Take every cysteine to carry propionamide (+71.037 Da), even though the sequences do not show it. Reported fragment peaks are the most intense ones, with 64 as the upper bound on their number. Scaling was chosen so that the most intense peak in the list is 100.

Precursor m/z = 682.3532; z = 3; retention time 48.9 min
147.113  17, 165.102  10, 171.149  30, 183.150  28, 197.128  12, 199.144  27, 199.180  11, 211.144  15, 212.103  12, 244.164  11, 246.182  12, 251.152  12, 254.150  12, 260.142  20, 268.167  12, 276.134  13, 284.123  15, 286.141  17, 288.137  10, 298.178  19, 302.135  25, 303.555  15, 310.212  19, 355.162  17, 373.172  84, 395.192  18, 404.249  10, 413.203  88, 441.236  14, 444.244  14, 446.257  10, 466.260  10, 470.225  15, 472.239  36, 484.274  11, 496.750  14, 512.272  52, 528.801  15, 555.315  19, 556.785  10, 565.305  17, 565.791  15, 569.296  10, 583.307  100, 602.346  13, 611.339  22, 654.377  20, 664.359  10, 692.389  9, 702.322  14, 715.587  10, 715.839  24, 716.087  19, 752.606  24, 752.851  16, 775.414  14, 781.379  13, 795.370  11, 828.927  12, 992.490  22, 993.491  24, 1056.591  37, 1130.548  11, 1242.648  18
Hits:
  VVLGDSVSTGPSDQTGVAEVK 90%
Molecular formula: C86H145N23O34
Monoisotopic mass: 2044.0324 Da
Cleavages seen: 7 of 20
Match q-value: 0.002
Protein match: Guided entry of tail-anchored proteins factor (CAMLG, Q32LF9)
Position in protein: 82-102
Taxon: Bos taurus
Order taken from the database: L3-D5, S6-G10, P11-T15, G16-V17, A18-E19
Marked peaks: {"147.113": "y1", "246.182": "y2", "446.257": "y4", "602.346": "y6", "1130.548": "y11", "565.791": "y11²⁺", "781.379": "y16²⁺", "199.144": "b2", "484.274": "b5", "556.785": "y11-H2O²⁺", "466.260": "b5-H2O", "171.149": "a2"}

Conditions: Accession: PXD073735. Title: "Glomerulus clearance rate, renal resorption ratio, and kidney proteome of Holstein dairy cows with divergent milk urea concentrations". Origin (species): Bos taurus. Digestion was done with trypsin. What were the spectra measured on? Q Exactive HF.